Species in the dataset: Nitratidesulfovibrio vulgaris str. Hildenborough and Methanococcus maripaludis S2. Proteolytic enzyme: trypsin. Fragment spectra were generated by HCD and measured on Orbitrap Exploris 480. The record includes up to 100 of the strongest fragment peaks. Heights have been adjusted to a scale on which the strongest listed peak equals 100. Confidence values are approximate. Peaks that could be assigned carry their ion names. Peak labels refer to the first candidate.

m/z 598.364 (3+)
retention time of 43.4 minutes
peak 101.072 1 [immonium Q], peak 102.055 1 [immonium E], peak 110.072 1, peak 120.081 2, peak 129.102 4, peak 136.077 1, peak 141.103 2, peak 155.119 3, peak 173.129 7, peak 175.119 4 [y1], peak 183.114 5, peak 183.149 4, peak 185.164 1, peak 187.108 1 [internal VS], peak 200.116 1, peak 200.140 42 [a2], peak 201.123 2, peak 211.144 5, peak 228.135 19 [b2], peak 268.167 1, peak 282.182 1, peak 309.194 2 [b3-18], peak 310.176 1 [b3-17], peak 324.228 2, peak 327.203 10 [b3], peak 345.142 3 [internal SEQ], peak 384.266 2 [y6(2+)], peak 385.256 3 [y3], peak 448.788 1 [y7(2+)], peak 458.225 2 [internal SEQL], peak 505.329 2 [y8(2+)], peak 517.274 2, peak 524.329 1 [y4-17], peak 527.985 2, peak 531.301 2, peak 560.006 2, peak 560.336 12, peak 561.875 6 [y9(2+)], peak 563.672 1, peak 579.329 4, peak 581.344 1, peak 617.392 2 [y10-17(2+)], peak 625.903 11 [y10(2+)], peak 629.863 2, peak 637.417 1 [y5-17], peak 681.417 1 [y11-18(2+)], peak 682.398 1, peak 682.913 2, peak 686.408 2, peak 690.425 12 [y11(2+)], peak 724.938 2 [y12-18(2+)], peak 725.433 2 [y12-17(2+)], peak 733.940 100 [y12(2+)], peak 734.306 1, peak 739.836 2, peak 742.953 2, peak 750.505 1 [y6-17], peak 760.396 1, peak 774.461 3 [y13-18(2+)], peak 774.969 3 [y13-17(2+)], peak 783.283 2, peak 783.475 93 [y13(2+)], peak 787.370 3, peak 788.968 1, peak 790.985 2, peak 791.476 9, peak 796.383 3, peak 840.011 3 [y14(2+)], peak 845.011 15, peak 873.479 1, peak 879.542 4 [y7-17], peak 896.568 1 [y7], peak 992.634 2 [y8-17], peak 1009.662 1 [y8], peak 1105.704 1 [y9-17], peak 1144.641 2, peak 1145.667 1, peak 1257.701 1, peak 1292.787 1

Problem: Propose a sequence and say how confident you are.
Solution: {"NLVSEQLIEILRPIR": 0.99}
Probably co-isolated: IPPLILGTILDKVNER/3 at m/z 597.70, with b2 211.144, y4 517.274, y6 760.396, y7 873.479, y10 1144.641